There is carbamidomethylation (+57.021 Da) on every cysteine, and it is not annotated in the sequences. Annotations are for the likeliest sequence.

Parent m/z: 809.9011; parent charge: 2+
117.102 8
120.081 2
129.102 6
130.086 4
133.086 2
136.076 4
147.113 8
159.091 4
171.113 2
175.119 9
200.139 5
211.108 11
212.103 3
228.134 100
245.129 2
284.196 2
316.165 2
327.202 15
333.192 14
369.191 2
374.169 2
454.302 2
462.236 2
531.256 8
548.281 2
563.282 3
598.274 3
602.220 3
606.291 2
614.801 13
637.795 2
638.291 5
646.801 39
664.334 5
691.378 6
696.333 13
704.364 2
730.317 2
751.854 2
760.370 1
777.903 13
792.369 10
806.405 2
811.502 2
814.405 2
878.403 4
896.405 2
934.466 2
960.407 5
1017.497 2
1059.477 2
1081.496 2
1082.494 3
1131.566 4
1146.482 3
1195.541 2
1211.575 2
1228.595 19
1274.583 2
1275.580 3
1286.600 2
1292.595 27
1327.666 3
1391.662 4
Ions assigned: 147.113 = y1+, 333.192 = y2+, 462.236 = y3+, 563.282 = y4+, 691.378 = y5+, 806.405 = y6+, 934.466 = y7+, 1081.496 = y8+, 1195.541 = y9+, 598.274 = y9++, 1292.595 = y10+, 646.801 = y10++, 1391.662 = y11+, 696.333 = y11++, 760.370 = y12++, 228.134 = b2+, 327.202 = b3+, 1286.600 = b11+, 129.102 = y1-H2O+, 130.086 = y1-NH3+, 316.165 = y2-NH3+, 1017.497 = y8-CH4SO+, 1228.595 = y10-CH4SO+, 1274.583 = y10-H2O+, 614.801 = y10-CH4SO++, 637.795 = y10-H2O++, 638.291 = y10-NH3++, 1327.666 = y11-CH4SO+, 664.334 = y11-CH4SO++, 751.854 = y12-NH3++, 211.108 = b2-NH3+, 200.139 = a2+, 777.903 = p-CH4SO++, 212.103 = int PN, 602.220 = int PNM[Oxidation]QD, 730.317 = int PNM[Oxidation]QDK, 159.091 = immonium W
Rank 1: VQVPNM[Oxidation]QDKTEWK
Confidence in the match: very high
Also possible: none in contention
Modifications: oxidation on M6; Monoisotopic mass: 1617.7821 Da; Precursor error: +3.4 ppm; Cleavages seen: 12 of 12; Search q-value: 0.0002; Source protein: Splicing factor 3A subunit 1 (SF3A1, Q15459); Location: 709-721; Taxon: Homo sapiens

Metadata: Material from Homo sapiens was analysed. The study asks how the long non-coding RNA LINC00955 suppresses colorectal cancer growth. Biotinylated LINC00955 RNA was used as a bait in an RNA pull-down from colorectal cancer cell lysate, and the bound proteins were identified by mass spectrometry. A negative control probe (antisense LINC00955) was run alongside. The proteins underwent trypsin digestion. Instrument: Q Exactive HF, HCD.